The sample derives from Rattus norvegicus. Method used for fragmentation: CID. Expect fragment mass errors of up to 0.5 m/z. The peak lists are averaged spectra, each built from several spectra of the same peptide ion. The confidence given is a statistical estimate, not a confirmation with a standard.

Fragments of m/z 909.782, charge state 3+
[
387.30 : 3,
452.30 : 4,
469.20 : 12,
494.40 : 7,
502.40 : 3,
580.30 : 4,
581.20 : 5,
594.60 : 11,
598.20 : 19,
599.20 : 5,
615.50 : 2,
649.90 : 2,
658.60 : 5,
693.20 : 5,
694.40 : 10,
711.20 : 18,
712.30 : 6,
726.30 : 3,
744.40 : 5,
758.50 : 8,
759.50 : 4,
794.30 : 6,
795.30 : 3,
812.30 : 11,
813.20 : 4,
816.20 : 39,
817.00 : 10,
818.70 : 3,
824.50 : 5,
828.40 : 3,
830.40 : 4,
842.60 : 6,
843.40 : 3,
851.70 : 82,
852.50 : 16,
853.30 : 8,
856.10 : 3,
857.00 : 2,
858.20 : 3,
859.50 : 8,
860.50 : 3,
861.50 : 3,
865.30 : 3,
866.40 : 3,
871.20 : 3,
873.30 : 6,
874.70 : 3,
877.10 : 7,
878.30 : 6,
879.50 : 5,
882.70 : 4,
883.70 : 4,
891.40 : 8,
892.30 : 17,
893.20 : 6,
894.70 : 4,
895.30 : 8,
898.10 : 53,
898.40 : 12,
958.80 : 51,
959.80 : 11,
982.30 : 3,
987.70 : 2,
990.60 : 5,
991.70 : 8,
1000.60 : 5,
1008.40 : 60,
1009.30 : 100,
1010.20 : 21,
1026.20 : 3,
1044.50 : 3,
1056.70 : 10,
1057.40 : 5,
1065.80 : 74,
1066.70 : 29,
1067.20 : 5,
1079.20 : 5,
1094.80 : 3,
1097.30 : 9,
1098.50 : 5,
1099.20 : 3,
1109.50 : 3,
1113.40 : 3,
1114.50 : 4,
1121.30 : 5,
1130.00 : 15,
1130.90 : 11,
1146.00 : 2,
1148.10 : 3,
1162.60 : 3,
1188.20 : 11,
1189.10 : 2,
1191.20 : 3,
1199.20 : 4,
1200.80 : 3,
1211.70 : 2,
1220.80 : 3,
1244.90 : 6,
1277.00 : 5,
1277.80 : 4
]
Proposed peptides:
1. Q[Gln->pyro-Glu]QNDELTTLADEAQSLKDEIDVLR, probability 99%
Modifications: cyclisation to pyroglutamate on Q1; Elemental formula: C114H187N31O46; Monoisotopic mass: 2726.3246 Da; Share of listed intensity explained: 48%; Stretches of unproven order: Q1-D4, T8-L9, D11-Q14, S15-K17, E19-I20, V22-R24
Explained peaks: 387.30 is y3 | 502.40 is y4 | 744.40 is y6 | 859.50 is y7 | 594.60 is y10++ | 816.20 is y14++ | 851.70 is y15++ | 958.80 is y17++ | 1009.30 is y18++ | 1065.80 is y19++ | 1130.00 is y20++ | 469.20 is b4 | 598.20 is b5 | 711.20 is b6 | 812.30 is b7 | 1097.30 is b10 | 895.30 is b8-H2O | 1056.70 is y19-H2O++ or b19++ | 599.20 is b5 iso1 | 712.30 is b6 iso1 | 813.20 is b7 iso1 | 860.50 is y7 iso1 | 1098.50 is b10 iso1